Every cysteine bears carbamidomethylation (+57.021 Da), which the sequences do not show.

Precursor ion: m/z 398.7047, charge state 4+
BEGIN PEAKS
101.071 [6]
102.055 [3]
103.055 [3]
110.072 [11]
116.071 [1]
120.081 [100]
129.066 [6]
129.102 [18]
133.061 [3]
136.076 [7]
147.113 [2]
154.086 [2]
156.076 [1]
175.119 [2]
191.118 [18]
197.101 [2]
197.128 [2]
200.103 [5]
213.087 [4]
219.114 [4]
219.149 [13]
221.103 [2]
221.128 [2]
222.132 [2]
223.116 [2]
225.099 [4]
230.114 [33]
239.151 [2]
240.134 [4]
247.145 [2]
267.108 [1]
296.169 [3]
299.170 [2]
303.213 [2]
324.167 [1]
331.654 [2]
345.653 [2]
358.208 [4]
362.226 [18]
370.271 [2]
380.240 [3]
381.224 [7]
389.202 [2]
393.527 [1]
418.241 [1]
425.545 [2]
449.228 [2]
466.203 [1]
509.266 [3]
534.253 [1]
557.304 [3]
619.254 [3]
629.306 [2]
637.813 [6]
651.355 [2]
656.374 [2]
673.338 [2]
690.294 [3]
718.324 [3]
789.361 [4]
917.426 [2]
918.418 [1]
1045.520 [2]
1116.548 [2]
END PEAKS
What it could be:
#1 VFAGAEHSHVAQKPN, almost certain
PTMs: none
Molecular formula: C70H106N22O21
Calculated monoisotopic mass: 1590.7903 Da
Precursor error: -0.4 ppm
Matched intensity: 67%
Bond coverage: 8 of 14
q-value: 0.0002
Fragment assignments:
BEGIN PEAKS
101.071 [6] imm(Q)
102.055 [3] imm(E)
103.055 [3] unknown
110.072 [11] imm(H)
116.071 [1] unknown
120.081 [100] imm(F)
129.066 [6] int. AG
129.102 [18] unknown
133.061 [3] y1
136.076 [7] unknown
147.113 [2] unknown
154.086 [2] unknown
156.076 [1] unknown
175.119 [2] unknown
191.118 [18] int. FA-CO
197.101 [2] unknown
197.128 [2] unknown
200.103 [5] int. AQ
213.087 [4] y2-NH3
219.114 [4] int. FA
219.149 [13] a2
221.103 [2] unknown
221.128 [2] unknown
222.132 [2] unknown
223.116 [2] unknown
225.099 [4] int. HS
230.114 [33] y2
239.151 [2] unknown
240.134 [4] unknown
247.145 [2] b2
267.108 [1] int. EH
296.169 [3] unknown
299.170 [2] int. VAQ
303.213 [2] unknown
324.167 [1] int. SHV
331.654 [2] unknown
345.653 [2] unknown
358.208 [4] y3
362.226 [18] unknown
370.271 [2] unknown
380.240 [3] unknown
381.224 [7] unknown
389.202 [2] unknown
393.527 [1] unknown
418.241 [1] unknown
425.545 [2] y12+++
449.228 [2] y13+++
466.203 [1] unknown
509.266 [3] y9++
534.253 [1] unknown
557.304 [3] y5
619.254 [3] unknown
629.306 [2] y12-NH3++
637.813 [6] y12++
651.355 [2] unknown
656.374 [2] y6
673.338 [2] y13++
690.294 [3] unknown
718.324 [3] unknown
789.361 [4] unknown
917.426 [2] unknown
918.418 [1] b9-H2O
1045.520 [2] unknown
1116.548 [2] unknown
END PEAKS

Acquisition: Digested with trypsin. Setup: Q Exactive HF, HCD.